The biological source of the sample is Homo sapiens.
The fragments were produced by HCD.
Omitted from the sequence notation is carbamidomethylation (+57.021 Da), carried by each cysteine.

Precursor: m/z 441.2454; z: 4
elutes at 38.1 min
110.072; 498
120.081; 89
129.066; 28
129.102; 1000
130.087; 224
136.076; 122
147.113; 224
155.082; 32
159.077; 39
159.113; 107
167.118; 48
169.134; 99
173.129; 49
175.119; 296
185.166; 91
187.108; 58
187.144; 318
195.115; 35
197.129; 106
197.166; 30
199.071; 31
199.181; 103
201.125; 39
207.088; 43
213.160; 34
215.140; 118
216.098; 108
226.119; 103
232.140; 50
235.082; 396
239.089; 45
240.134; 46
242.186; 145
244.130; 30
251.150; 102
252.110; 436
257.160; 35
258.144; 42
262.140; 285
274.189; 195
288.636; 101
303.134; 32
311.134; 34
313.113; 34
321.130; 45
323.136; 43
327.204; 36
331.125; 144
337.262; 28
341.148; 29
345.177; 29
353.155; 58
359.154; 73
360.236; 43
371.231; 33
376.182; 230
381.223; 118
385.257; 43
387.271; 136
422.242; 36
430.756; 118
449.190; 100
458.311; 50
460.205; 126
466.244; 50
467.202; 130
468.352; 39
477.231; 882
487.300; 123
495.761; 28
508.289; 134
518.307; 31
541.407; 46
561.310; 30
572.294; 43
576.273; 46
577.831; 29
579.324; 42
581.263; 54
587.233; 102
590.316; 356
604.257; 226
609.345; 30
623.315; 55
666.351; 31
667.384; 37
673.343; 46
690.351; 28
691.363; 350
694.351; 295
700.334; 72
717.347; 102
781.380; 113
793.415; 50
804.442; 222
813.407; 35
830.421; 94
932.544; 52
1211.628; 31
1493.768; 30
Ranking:
  DRSTGKANKITITNDK [90%]
Molecular formula: C72H128N24O27; Monoisotopic mass: 1760.9381 Da; Matched intensity: 37%; Species: Homo sapiens; Observed mass: 1760.952 Da; Order taken from the database: D1-N8
Assigned peaks:
  129.102 y1-H2O
  130.087 y1-NH3
  147.113 y1
  244.130 y2-H2O
  257.160 internal GKA
  262.140 y2
  313.113 internal TND-H2O
  331.125 internal TND
  359.154 y3-NH3
  376.182 y3
  460.205 y4-NH3
  477.231 y4
  590.316 y5
  691.363 y6
  804.442 y7
  830.421 b8
  932.544 y8